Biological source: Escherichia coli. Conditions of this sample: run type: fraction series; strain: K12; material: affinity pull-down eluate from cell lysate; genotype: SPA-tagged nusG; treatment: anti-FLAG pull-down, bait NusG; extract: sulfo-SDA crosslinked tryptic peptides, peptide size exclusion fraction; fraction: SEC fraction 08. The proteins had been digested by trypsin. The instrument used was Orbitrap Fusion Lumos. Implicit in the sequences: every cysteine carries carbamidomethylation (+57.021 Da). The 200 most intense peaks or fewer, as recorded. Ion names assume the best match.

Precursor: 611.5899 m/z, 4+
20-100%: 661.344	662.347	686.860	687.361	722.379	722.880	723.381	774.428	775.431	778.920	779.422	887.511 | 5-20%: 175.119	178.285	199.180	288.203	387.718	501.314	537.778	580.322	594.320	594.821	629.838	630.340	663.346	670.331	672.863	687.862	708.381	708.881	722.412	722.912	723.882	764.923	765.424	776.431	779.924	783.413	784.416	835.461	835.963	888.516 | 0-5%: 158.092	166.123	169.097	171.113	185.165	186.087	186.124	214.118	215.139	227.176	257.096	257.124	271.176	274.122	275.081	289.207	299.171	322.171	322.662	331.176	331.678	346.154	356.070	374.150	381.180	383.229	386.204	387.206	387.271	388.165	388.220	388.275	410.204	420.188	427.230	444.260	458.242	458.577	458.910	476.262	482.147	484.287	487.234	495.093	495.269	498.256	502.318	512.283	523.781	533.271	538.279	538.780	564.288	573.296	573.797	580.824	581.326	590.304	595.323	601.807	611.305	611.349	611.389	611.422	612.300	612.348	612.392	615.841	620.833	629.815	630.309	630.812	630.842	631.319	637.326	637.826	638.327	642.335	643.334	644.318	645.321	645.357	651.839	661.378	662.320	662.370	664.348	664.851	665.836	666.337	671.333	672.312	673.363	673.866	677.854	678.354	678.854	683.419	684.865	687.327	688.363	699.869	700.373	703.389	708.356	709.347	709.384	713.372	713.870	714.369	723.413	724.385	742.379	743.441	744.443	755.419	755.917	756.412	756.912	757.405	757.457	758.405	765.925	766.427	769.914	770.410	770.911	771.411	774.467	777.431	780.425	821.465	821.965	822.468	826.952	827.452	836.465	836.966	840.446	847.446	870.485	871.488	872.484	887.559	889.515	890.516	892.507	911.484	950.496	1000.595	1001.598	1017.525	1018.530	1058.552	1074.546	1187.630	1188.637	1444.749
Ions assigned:
175.119 → y1 +R
288.203 → y2 +I
387.271 → y3 +V
501.314 → y4 +N
661.344 → y5 +C
331.176 → y5++
774.428 → y6 +I
387.718 → y6++
887.511 → y7 +L
444.260 → y7++
1000.595 → y8 +L
171.113 → b2 +LG
386.204 → b4 +SQ
533.271 → b5 +F
670.331 → b6 +H
783.413 → b7 +I
1017.525 → b9 +PH
1074.546 → b10 +G
537.778 → b10++
1187.630 → b11 +L
594.320 → b11++
629.838 → b12++ +A
686.860 → b13++ +N
458.242 → b13+++
722.379 → b14++ +A
778.920 → b15++ +L
835.461 → b16++ +L
158.092 → y1-NH3
271.176 → y2-NH3
484.287 → y4-NH3
644.318 → y5-NH3
322.662 → y5-NH3++
757.405 → y6-NH3
870.485 → y7-NH3
620.833 → b12-H2O++
677.854 → b13-H2O++
713.372 → b14-H2O++
713.870 → b14-NH3++
769.914 → b15-H2O++
770.410 → b15-NH3++
826.952 → b16-NH3++
642.335 → a6
755.419 → a7
186.087 → int. AN
186.124 → int. NV-CO
199.180 → int. LL-CO
214.118 → int. NV
227.176 → int. LL
257.124 → int. ANA
274.122 → int. IC
275.081 → int. CN
299.171 → int. LAN
374.150 → int. CNV
387.206 → int. LIC
388.165 → int. ICN
420.188 → int. GSQF
476.262 → int. PHGLA
487.234 → int. ICNV
495.269 → int. FHIP
590.304 → int. PHGLAN
289.207 → y2 iso1
331.678 → y5++ iso1
388.220 → y6++ iso1
458.577 → b13+++ iso1
458.910 → b13+++ iso2
502.318 → y4 iso1
538.279 → b10++ iso1
538.780 → b10++ iso2
594.821 → b11++ iso1
595.323 → b11++ iso2
630.340 → b12++ iso1
630.842 → b12++ iso2
645.321 → y5-NH3 iso1
662.347 → y5 iso1
663.346 → y5 iso2
664.348 → y5 iso3
671.333 → b6 iso1
678.354 → b13-H2O++ iso1
678.854 → b13-H2O++ iso2
687.361 → b13++ iso1
687.862 → b13++ iso2
688.363 → b13++ iso3
714.369 → b14-NH3++ iso1
722.880 → b14++ iso1
723.381 → b14++ iso2
723.882 → b14++ iso3
758.405 → y6-NH3 iso1
770.911 → b15-NH3++ iso1
771.411 → b15-NH3++ iso2
775.431 → y6 iso1
776.431 → y6 iso2
777.431 → y6 iso3
779.422 → b15++ iso1
779.924 → b15++ iso2
780.425 → b15++ iso3
784.416 → b7 iso1
827.452 → b16-NH3++ iso1
835.963 → b16++ iso1
836.465 → b16++ iso2
836.966 → b16++ iso3
871.488 → y7-NH3 iso1
872.484 → y7-NH3 iso2
888.516 → y7 iso1
889.515 → y7 iso2
890.516 → y7 iso3
1001.598 → y8 iso1
1018.530 → b9 iso1
1188.637 → b11 iso1
Possible identities:
#1 LGSQFHIPHGLANALLICNVIR	very strong, 99%
Elemental formula: C110H179N33O28S | Precursor mass error: -0.5 ppm | Backbone bonds with an ion: 18 of 21 | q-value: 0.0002 | Source protein: Bifunctional aldehyde-alcohol dehydrogenase AdhE (adhE, P0A9Q8) | Species: Escherichia coli | Measured neutral mass: 2442.330 Da | Order not shown by the fragments: L1-G2, S3-Q4, P8-H9